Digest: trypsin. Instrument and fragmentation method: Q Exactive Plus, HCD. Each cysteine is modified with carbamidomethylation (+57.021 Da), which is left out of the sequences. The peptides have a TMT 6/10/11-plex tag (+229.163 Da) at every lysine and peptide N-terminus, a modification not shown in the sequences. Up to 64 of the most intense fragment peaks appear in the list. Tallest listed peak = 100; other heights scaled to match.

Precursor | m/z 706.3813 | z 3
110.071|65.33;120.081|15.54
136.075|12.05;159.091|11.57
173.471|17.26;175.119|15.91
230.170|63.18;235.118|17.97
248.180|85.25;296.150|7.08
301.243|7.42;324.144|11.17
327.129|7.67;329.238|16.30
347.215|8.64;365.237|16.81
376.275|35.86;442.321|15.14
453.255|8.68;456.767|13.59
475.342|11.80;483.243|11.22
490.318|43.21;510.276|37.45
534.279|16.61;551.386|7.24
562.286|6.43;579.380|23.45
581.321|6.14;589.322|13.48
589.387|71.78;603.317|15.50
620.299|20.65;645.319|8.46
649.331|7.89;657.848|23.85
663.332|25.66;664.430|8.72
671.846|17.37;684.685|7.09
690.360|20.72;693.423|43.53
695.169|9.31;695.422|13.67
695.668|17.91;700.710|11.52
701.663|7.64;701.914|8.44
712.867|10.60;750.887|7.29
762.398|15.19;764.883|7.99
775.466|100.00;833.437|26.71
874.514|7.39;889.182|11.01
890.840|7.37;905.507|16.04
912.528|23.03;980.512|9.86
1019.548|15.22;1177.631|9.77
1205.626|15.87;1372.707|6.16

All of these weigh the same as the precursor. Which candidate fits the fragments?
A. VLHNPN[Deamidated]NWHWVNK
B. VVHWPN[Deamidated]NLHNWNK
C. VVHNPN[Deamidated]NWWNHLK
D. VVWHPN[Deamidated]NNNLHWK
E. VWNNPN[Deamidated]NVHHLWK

Answer: A

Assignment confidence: 95%
Fragment assignments: 775.47 [y4]; 589.39 [y3]; 110.07 [Imm-H]; 230.17 [cleaved tag]; 693.42 [b4]; 490.32 [y2]; 510.28 [b7^2]; 376.28 [y1]; 663.33 [b9-17^2]; 579.38 [b3]; 912.53 [y5]; 671.85 [b9^2]; 329.24 [b1]; 905.51 [b6]; 1205.63 [b8]; 603.32 [b8^2]; 1019.55 [b7]; 442.32 [b2]; 456.77 [y5^2]; 159.09 [Imm-W]; 700.71 [p-17^3]; 324.14 [internal WH]; 712.87 [y9^2]; 1177.63 [a8]; 453.26 [b6^2]; 347.22 [b4^2]; 764.88 [b10^2]; 327.13 [internal NPN[Deamidated]]; 301.24 [a1]; 551.39 [a3]; 296.15 [internal WH-28]